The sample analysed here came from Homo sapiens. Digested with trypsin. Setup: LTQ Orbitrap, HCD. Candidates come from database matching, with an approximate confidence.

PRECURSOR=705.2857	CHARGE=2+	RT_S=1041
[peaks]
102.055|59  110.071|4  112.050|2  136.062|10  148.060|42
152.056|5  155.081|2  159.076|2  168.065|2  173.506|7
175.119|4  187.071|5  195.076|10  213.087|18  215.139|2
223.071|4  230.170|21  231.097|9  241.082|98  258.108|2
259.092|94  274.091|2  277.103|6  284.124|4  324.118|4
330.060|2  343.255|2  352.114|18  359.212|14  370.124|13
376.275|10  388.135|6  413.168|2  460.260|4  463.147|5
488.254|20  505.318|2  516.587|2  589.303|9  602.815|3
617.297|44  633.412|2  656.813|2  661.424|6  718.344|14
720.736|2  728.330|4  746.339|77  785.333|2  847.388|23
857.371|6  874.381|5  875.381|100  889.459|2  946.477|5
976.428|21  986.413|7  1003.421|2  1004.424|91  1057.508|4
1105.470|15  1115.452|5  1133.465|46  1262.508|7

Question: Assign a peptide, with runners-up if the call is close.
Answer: [+229.1629]-EEEEEEEEE
Match confidence: 99%

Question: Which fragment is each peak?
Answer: 102.055 -> imm(E); 148.060 -> y1; 230.170 -> intact tag; 259.092 -> y2-H2O; 277.103 -> y2; 359.212 -> b1; 388.135 -> y3-H2O; 460.260 -> a2; 488.254 -> b2; 589.303 -> a3; 617.297 -> b3; 718.344 -> a4; 728.330 -> b4-H2O; 746.339 -> b4; 847.388 -> a5; 857.371 -> b5-H2O; 875.381 -> b5; 976.428 -> a6; 986.413 -> b6-H2O; 1004.424 -> b6; 1105.470 -> a7; 1115.452 -> b7-H2O; 1133.465 -> b7; 1262.508 -> b8